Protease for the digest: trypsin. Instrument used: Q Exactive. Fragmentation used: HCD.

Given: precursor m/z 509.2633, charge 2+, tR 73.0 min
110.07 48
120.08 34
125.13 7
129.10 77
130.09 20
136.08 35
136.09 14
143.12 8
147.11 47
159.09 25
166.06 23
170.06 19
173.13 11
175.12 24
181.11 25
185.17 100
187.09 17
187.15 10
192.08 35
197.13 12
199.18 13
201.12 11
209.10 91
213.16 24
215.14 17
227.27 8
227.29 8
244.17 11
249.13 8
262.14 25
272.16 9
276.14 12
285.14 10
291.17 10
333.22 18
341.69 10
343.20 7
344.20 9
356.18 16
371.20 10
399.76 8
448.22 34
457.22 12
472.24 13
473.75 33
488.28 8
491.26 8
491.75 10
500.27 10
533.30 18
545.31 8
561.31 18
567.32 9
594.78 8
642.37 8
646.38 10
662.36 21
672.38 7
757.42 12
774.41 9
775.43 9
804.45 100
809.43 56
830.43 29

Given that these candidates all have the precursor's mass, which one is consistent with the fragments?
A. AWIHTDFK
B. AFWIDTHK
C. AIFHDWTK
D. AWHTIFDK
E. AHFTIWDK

E fits best. Number of matched b and y ions: 3 for A, 2 for B, 2 for C, 3 for D and 10 for E.

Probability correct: 0.99
Matched peaks:
* 110.07 = imm H
* 120.08 = imm F
* 129.10 = y1-H2O
* 130.09 = y1-NH3
* 147.11 = y1
* 159.09 = imm W
* 181.11 = a2
* 209.10 = b2
* 262.14 = y2
* 356.18 = b3
* 448.22 = y3
* 457.22 = b4
* 473.75 = y7++
* 561.31 = y4
* 662.36 = y5
* 809.43 = y6